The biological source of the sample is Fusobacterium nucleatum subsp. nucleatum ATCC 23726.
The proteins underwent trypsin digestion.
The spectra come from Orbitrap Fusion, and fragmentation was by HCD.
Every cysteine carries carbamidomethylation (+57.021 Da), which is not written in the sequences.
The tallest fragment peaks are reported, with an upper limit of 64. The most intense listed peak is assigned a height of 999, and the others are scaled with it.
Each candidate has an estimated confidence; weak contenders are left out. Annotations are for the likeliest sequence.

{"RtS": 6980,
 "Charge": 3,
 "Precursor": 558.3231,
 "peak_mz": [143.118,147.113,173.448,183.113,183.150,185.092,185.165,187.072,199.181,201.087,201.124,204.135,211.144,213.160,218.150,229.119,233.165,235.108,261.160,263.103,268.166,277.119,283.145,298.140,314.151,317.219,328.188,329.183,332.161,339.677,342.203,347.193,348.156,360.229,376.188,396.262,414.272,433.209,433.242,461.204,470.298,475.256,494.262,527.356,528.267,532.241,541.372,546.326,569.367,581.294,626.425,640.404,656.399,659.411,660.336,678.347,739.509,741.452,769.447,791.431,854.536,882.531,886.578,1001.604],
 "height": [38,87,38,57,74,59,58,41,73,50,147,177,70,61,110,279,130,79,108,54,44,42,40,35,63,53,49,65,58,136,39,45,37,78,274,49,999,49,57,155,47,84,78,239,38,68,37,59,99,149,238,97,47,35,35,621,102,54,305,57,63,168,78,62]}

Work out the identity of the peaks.
| m/z | ion |
|---|---|
| 678.347 | y6 |
| 769.447 | b7 |
| 882.531 | b8 |
| 461.204 | internal-PSFE |
| 581.294 | y5 |
| 201.124 | y2-NH3 |
| 339.677 | y6 2+ |
| 218.150 | y2 |
| 569.367 | b5 |
| 640.404 | b6 |
| 147.113 | y1 |
| 494.262 | y4 |
| 532.241 | internal-PSFEA |
| 329.183 | y3-H2O |
| 314.151 | internal-PSF-H2O |
| 854.536 | a8 |
| 332.161 | internal-PSF |
| 791.431 | y7 |
| 741.452 | a7 |
| 328.188 | internal-DLV |
| 470.298 | b4 |
| 347.193 | y3 |
| 342.203 | internal-IDL |
| 541.372 | a5 |
| 348.156 | internal-FEA |
| 660.336 | y6-H2O |

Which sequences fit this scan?
1. KIDLVAELLPSFEAK	99%
Probable second peptide in the scan: IDFLVIPLGK (2+, m/z 557.85): y2 204.135, b2 229.119, y3 317.219, b3 376.188, y4 414.272, y5 527.356, y6 626.425, y7 739.509, y8 886.578, y9 1001.604